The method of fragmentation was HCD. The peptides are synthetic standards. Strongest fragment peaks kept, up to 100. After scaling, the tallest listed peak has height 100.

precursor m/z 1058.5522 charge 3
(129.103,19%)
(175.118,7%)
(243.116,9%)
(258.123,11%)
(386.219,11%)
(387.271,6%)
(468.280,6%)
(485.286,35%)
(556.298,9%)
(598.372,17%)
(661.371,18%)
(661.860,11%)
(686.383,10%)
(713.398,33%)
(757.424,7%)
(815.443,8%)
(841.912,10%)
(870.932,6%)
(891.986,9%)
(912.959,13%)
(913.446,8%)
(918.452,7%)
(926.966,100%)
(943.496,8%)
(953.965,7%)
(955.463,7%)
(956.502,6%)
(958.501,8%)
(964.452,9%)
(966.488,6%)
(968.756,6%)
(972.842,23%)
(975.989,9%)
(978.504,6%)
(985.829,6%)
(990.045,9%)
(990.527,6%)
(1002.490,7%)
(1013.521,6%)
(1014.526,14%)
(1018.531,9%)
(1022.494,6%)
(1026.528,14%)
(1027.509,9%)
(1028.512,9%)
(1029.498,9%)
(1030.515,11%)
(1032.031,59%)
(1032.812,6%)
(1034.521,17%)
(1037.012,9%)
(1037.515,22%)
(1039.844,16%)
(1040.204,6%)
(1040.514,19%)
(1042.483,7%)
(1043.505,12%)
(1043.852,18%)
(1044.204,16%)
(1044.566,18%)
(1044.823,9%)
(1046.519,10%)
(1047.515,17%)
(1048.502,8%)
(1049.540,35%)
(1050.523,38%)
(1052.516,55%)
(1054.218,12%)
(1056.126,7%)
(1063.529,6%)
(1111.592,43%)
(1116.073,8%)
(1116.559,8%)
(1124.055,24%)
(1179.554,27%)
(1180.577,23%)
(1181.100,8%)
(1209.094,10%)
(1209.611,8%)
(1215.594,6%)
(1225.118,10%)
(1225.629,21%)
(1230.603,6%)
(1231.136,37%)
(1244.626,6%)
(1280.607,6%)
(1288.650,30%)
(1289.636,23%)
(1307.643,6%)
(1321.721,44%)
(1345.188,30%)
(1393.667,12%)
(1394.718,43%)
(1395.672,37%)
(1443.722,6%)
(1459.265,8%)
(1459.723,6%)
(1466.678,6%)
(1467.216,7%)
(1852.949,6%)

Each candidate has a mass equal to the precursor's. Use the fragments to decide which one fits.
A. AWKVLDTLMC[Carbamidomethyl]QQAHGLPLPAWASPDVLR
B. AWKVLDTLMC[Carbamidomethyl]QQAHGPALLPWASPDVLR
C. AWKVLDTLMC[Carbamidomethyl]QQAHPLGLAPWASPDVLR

(A)
b and y ions that find a matching peak: 28 for A, 20 for B and 23 for C.

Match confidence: near certain
Peak labels:
* 926.966 = b16++
* 1032.031 = b18++
* 1321.721 = y12
* 1394.718 = y25++
* 1111.592 = y10
* 1231.136 = y22++
* 485.286 = b4
* 1049.540 = y19-H2O++
* 713.398 = b6
* 1288.650 = y23++
* 1345.188 = y24++
* 1124.055 = y20++
* 972.842 = y26+++
* 661.371 = y12++
* 598.372 = b5
* 1014.526 = y9
* 258.123 = b2
* 386.219 = b3
* 686.383 = y6
* 841.912 = b14++
* 1209.094 = b21++
* 556.298 = y10++
* 943.496 = y8
* 1116.073 = b20++
* 175.118 = y1
* 757.424 = y7
* 918.452 = b16-NH3++
* 1244.626 = b22++
* 1852.949 = b16
* 1443.722 = b26++
* 387.271 = y3
* 966.488 = b17-H2O++